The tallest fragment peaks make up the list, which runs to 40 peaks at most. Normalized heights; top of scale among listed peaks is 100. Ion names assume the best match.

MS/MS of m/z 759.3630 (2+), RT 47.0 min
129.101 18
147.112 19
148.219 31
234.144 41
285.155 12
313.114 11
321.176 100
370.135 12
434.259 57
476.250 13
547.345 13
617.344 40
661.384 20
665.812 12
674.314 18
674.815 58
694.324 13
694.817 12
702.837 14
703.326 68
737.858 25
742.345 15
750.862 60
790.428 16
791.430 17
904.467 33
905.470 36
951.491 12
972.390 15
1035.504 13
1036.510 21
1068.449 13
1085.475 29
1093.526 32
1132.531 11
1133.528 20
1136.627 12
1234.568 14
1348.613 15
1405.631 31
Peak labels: none
Best hit: not identified

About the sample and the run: The study's record names Yarrowia lipolytica and Rhodotorula toruloides. Sample details: strain: IFO0880; material: cells; method: label-free data-dependent acquisition, Orbitrap Fusion Lumos. Proteolysis was carried out with trypsin. Fragmentation used: HCD.